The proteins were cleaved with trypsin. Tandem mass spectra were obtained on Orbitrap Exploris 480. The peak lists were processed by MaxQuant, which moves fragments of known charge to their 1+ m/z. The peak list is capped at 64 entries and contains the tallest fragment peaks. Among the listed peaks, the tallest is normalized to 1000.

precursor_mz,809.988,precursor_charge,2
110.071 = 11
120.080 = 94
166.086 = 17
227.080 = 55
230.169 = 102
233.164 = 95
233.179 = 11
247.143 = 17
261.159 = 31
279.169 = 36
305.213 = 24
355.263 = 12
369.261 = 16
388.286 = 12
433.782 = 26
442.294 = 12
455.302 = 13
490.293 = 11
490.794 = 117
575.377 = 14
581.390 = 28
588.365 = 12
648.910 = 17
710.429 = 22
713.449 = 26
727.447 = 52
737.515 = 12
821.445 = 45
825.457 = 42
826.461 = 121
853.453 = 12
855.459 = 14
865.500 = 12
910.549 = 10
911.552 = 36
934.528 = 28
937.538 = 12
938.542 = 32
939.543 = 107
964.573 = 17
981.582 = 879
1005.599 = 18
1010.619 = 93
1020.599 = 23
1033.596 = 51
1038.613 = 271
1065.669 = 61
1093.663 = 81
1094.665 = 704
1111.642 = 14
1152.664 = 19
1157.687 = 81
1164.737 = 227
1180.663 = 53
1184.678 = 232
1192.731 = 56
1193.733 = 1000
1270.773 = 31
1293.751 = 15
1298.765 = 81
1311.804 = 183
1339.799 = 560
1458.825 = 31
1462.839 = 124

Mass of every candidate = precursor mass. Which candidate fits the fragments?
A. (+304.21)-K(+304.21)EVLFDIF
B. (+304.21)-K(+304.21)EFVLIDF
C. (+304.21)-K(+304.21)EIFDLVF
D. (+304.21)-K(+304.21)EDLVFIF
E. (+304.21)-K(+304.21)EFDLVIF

It's D: (+304.21)-K(+304.21)EDLVFIF. A count of matched b and y ions gives 4 for A, 3 for B, 3 for C, 7 for D and 4 for E.

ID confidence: secure
Peak assignments: 120.080 imm(F); 166.086 y1; 247.143 internal-VF; 261.159 y2-H2O; 279.169 y2; 305.213 tag ion; 588.365 b5-H2O++; 727.447 b7++; 737.515 b1; 981.582 b3; 1094.665 b4; 1193.733 b5